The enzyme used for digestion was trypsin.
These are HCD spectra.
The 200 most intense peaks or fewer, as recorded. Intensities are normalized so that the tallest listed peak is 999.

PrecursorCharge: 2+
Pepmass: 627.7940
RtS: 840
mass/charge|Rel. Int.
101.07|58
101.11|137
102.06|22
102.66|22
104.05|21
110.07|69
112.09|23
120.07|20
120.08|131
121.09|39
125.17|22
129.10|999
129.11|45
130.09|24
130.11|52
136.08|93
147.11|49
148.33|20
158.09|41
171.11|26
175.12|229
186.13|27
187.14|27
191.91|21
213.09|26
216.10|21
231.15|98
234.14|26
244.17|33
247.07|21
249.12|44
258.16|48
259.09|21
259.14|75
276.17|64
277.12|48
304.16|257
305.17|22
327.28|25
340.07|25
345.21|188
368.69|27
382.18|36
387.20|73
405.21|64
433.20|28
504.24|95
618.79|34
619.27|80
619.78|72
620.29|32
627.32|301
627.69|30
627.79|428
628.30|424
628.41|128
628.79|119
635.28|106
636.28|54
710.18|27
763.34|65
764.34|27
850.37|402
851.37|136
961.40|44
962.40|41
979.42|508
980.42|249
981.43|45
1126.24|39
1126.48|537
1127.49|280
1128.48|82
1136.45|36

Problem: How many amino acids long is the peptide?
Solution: Residues: 10.

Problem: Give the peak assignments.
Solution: 101.07 [imm Q] | 101.11 [a1] | 102.06 [imm E] | 104.05 [imm M] | 112.09 [imm R-NH3] | 120.08 [imm F] | 129.11 [imm R] | 158.09 [y1-NH3] | 175.12 [y1] | 216.10 [int. SQ] | 249.12 [int. FE-CO] | 258.16 [b2-H2O] | 259.09 [int. EE] | 259.14 [b2-NH3] | 276.17 [b2] | 277.12 [int. FE] | 304.16 [y2] | 305.17 [y2 M+1] | 382.18 [y6 2+] | 387.20 [b3-H2O] | 405.21 [b3] | 433.20 [y3] | 504.24 [y4] | 618.79 [precursor-H2O 2+] | 619.27 [precursor-NH3 2+] | 619.78 [precursor-NH3 2+ M+1] | 620.29 [precursor-NH3 2+ M+2] | 627.79 [precursor 2+] | 635.28 [y5] | 636.28 [y5 M+1] | 763.34 [y6] | 764.34 [y6 M+1] | 850.37 [y7] | 851.37 [y7 M+1] | 961.40 [y8-H2O] | 962.40 [y8-H2O M+1] | 979.42 [y8] | 980.42 [y8 M+1] | 981.43 [y8 M+2] | 1126.48 [y9] | 1127.49 [y9 M+1]

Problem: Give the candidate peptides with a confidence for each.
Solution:
#1 KFESQMAEER [firm, 99%]